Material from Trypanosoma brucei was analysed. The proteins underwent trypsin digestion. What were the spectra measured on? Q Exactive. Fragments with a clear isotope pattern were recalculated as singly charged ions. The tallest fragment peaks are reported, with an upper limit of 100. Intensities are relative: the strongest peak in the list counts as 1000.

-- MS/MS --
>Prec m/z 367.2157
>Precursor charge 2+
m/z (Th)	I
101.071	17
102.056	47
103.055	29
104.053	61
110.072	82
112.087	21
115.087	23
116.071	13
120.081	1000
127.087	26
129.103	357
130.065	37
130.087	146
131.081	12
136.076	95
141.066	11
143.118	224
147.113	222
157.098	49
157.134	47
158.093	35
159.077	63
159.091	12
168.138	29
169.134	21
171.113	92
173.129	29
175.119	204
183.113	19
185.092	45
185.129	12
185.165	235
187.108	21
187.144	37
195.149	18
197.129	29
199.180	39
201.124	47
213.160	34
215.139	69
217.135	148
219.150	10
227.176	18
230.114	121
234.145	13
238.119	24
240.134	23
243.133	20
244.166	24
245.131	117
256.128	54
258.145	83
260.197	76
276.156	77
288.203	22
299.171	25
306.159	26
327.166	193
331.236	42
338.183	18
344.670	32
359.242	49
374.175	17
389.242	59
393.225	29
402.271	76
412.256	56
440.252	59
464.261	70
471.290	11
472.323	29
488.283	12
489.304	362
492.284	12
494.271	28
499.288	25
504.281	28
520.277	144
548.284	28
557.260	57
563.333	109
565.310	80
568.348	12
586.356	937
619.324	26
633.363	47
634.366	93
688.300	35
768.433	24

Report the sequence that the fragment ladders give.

At charge 2+, a precursor m/z of 367.2157 gives a neutral mass of 732.417 Da.

From the C-terminus, the y series, with water plus one proton (19.018) as its origin:
y1 147.113: +128.095 = K
y2 260.197: +113.084 = L/I
y3 331.236: +71.039 = A
y4 402.271: +71.035 = A
y5 489.304: +87.033 = S
y6 586.356: +97.052 = P
The whole peptide (MH+) lies 147.07 above the last y ion, matching F

The spectrum matches FPSAALK, whose calculated mass is 732.417 Da. These steps cannot tell L from I.

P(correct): 99%
What each peak is: [(120.081, "immonium F"), (586.356, "y6"), (489.304, "y5"), (129.103, "y1-H2O"), (147.113, "y1"), (327.166, "internal-PSAA"), (217.135, "a2"), (130.087, "y1-NH3"), (230.114, "internal-SAA"), (245.131, "b2"), (260.197, "y2"), (402.271, "y4"), (159.077, "internal-SA"), (440.252, "internal-PSAAL"), (256.128, "internal-PSA"), (157.098, "internal-PS-CO"), (157.134, "internal-AL-CO"), (185.092, "internal-PS"), (331.236, "y3"), (238.119, "internal-PSA-H2O"), (185.129, "internal-AL"), (568.348, "y6-H2O"), (131.081, "internal-SA-CO"), (471.290, "y5-H2O"), (141.066, "internal-SA-H2O")]